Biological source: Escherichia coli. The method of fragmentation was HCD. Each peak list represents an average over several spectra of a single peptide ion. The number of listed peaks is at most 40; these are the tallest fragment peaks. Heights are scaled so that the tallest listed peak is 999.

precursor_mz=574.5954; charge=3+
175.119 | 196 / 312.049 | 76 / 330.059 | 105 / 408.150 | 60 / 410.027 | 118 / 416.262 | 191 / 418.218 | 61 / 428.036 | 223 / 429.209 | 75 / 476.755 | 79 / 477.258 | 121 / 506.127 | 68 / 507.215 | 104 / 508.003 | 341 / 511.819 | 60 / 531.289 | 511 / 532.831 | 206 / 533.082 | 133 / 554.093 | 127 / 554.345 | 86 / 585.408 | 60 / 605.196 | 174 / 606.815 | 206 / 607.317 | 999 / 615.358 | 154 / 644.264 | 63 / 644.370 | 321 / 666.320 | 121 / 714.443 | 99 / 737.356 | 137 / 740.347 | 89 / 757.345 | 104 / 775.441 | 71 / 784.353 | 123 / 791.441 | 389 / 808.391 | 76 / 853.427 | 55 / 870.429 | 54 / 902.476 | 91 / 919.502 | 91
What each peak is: y1 +R (175.119), y3 +LQ (416.262), y4 +D (531.289), y5 +I (644.370), y6 +F (791.441), y7 +Q (919.502), y7-NH3 (902.476)
First choice: MS(+79.97)QNVYQFIDLQR - uncertain; else MSQNVY(+79.97)QFIDLQR - uncertain
Localization is not certain.
From protein: Glutamate synthase [NADPH] small chain (gltD, P09832); Location: 1-13; Species: Escherichia coli